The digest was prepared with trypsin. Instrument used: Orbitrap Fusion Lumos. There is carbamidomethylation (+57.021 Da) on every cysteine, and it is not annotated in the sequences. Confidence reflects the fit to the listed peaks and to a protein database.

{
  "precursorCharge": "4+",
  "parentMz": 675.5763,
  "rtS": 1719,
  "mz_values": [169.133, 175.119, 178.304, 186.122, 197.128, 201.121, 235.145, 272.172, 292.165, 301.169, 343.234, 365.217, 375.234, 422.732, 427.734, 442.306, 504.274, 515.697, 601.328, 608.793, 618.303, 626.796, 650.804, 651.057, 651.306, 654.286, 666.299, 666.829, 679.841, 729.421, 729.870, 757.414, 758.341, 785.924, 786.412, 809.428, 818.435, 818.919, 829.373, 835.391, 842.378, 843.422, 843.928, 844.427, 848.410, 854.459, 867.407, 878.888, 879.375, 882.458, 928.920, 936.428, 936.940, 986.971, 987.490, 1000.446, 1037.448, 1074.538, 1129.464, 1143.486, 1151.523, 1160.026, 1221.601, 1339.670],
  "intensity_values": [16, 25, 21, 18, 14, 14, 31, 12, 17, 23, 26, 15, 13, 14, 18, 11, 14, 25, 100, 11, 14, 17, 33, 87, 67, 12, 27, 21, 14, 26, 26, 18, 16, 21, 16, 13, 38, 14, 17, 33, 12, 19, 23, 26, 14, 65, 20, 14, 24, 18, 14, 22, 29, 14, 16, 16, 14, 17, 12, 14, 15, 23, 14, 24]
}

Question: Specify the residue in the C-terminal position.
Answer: Arginine [R].

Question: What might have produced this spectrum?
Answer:
#1 VPGKDDDTGEDLVQRDDDKPETVR	99%

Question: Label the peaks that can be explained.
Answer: 175.119 [y1]; 375.234 [y3]; 504.274 [y4]; 601.328 [y5]; 301.169 [y5²⁺]; 729.421 [y6]; 365.217 [y6²⁺]; 422.732 [y7²⁺]; 679.841 [y11²⁺]; 785.924 [y13²⁺]; 843.422 [y14²⁺]; 986.971 [y17²⁺]; 867.407 [y23³⁺]; 650.804 [y23⁴⁺]; 197.128 [b2]; 1129.464 [b11]; 842.378 [b23³⁺]; 292.165 [y5-H2O²⁺]; 169.133 [a2]; 651.057 [y23⁴⁺ iso1]; 651.306 [y23⁴⁺ iso2]; 843.928 [y14²⁺ iso1]; 844.427 [y14²⁺ iso2]